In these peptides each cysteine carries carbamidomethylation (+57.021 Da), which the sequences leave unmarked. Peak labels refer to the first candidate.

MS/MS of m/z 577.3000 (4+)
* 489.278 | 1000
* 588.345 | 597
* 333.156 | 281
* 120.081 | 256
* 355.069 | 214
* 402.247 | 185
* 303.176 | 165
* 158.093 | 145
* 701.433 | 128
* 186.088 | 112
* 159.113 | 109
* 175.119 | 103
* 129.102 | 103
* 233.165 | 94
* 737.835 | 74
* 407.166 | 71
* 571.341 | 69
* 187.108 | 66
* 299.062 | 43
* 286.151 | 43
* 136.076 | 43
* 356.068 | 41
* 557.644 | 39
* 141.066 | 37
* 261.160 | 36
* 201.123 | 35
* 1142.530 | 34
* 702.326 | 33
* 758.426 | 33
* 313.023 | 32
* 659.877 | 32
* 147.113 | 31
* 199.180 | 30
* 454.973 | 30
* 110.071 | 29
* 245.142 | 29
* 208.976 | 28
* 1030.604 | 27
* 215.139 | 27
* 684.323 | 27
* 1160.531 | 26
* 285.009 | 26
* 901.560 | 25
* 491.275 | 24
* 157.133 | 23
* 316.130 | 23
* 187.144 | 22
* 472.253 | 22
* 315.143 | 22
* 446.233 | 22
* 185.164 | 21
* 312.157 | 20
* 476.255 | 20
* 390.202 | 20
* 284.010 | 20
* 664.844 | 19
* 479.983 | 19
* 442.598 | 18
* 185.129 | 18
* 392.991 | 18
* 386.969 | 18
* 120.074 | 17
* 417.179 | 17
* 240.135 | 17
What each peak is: 175.119: y1+ | 303.176: y2+ | 402.247: y3+ | 489.278: y4+ | 245.142: y4++ | 588.345: y5+ | 701.433: y6+ | 901.560: y8+ | 1030.604: y9+ | 758.426: y13++ | 186.088: b2+ | 333.156: b3+ | 446.233: b4+ | 286.151: y2-NH3+ | 472.253: y4-NH3+ | 571.341: y10-NH3++ | 315.143: b3-H2O+ | 316.130: b3-NH3+ | 737.835: b13-H2O++ | 158.093: a2+ | 159.113: internal VS-CO | 187.108: internal VS | 201.123: internal SL | 233.165: internal FL-CO | 261.160: internal FL | 390.202: internal FLE | 120.081: immonium F
Peptide matches: {"NAFLESELDEKESLLVSVQR": 0.99}
Modified residues: none
Elemental formula: C100H164N26O36
Precursor error: -4.0 ppm
From protein: Nuclear distribution protein nudE-like 1 (NDEL1, Q9GZM8)
Taxon: Homo sapiens

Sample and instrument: Biological source: Homo sapiens. The enzyme used for digestion was trypsin. Peptides were fragmented with HCD.